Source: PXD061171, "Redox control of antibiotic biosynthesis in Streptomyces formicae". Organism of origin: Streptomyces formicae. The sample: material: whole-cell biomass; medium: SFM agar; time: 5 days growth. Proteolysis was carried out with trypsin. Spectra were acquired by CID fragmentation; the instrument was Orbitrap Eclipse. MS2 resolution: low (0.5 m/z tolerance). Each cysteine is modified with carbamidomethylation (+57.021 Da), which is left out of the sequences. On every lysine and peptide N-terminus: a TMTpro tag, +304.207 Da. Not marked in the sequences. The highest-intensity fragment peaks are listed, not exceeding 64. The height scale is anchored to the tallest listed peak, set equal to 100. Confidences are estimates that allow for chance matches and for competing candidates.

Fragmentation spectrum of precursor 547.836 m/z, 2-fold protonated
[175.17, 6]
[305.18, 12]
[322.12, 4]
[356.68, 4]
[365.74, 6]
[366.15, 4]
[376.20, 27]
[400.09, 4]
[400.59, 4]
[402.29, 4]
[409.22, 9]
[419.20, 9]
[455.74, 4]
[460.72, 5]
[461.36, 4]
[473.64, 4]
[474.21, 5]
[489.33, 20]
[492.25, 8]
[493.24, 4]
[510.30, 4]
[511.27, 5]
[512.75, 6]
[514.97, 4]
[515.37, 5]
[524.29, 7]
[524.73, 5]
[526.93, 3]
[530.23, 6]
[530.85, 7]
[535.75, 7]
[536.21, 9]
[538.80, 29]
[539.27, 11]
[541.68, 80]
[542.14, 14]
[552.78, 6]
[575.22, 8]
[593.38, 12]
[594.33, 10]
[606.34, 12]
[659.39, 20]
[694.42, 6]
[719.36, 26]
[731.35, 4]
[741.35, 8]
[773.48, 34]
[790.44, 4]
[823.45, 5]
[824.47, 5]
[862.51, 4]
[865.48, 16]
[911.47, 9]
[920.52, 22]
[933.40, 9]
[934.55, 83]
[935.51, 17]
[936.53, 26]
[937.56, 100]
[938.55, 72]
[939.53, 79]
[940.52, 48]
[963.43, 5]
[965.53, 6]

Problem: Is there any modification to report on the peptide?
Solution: Nope.

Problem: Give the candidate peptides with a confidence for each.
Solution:
* ALGLNFR (95%)

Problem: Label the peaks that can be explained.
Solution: y1 at 175.17, y2-17 at 305.18, y2 at 322.12, b1 at 376.20, y3-17 at 419.20, a2 at 461.36, b2 at 489.33, parent-18^2 at 538.80, y5 at 606.34, b4 at 659.39, y6 at 719.36, b5 at 773.48, b6 at 920.52